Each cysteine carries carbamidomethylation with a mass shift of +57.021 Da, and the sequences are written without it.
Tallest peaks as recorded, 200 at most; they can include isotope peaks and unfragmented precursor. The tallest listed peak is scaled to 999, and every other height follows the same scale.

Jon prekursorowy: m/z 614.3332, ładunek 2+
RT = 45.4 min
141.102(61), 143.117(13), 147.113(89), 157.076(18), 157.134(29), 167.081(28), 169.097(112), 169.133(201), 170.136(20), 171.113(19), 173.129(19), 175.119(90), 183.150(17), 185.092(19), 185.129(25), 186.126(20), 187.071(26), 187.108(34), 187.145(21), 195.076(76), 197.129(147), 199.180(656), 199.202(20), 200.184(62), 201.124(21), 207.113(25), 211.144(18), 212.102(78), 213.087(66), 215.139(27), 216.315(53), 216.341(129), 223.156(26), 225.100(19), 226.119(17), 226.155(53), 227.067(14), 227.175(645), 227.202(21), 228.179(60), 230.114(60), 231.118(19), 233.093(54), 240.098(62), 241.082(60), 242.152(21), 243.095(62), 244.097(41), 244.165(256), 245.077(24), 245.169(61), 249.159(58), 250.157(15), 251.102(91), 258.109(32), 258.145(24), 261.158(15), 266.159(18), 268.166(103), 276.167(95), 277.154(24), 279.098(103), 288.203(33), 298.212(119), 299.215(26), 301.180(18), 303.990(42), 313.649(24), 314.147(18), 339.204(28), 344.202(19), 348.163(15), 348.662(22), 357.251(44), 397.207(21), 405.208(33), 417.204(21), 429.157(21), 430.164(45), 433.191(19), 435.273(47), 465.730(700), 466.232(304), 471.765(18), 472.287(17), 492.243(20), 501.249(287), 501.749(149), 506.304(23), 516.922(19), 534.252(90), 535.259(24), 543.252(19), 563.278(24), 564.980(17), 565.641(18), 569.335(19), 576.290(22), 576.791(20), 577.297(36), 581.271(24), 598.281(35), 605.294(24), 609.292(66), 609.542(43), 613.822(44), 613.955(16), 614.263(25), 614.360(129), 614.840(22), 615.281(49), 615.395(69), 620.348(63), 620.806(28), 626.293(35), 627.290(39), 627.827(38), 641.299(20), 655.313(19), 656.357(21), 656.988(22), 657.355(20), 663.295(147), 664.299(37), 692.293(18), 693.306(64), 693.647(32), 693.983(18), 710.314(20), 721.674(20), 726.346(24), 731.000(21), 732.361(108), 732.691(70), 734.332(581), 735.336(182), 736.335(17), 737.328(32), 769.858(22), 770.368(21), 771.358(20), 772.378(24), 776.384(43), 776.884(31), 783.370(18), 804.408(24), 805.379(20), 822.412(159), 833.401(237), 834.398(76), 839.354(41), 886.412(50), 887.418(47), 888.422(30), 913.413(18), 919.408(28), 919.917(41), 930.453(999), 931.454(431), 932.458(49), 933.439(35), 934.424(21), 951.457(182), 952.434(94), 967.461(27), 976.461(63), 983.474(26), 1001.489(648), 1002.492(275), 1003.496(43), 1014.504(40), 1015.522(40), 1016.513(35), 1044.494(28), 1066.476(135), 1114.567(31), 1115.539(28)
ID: LIAPVAEEETR
Chance of being right: 0.99
Modifications: none | Precursor mass error: +1.0 ppm | Share of listed intensity explained: 60% | Backbone bonds with an ion: 10 of 10 | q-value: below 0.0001 | Protein match: L-lactate dehydrogenase B chain (LDHB, Q5E9B1) | Location: 8-18 | Precursor neutral mass: 1226.652 Da
Peak identities:
* 175.119 = y1
* 276.167 = y2
* 405.208 = y3
* 534.252 = y4
* 663.295 = y5
* 734.332 = y6
* 833.401 = y7
* 417.204 = y7++
* 930.453 = y8
* 465.730 = y8++
* 1001.489 = y9
* 501.249 = y9++
* 1114.567 = y10
* 227.175 = b2
* 298.212 = b3
* 983.474 = y9-H2O
* 492.243 = y9-H2O++
* 199.180 = a2
* 141.102 = internal AP-CO
* 143.117 = internal VA-CO
* 157.134 = internal IA-CO
* 169.097 = internal AP
* 169.133 = internal PV-CO
* 171.113 = internal VA
* 185.129 = internal IA
* 197.129 = internal PV
* 268.166 = internal APV
* 339.204 = internal APVA
* 397.207 = internal PVAE
* 170.136 = internal PV-CO iso1
* 200.184 = a2 iso1
* 228.179 = b2 iso1
* 299.215 = b3 iso1
* 466.232 = y8++ iso1
* 501.749 = y9++ iso1
* 535.259 = y4 iso1
* 664.299 = y5 iso1
* 735.336 = y6 iso1
* 736.335 = y6 iso2
* 834.398 = y7 iso1
* 931.454 = y8 iso1
* 932.458 = y8 iso2
* 1002.492 = y9 iso1
* 1003.496 = y9 iso2
Further peaks fit a co-eluting peptide: YDESDNAFIR, charge 2, m/z 615.28; its peaks: b2 279.098, y2 288.203, y3 435.273, y5 620.348, y7 822.412, y8 951.457, y9 1066.476

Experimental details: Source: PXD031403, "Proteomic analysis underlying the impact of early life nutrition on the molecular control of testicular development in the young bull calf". This sample is of Bos taurus origin. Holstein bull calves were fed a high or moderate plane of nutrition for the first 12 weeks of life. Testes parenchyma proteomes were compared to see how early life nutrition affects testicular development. enzyme=trypsin. MS/MS on Q Exactive, fragmentation by HCD.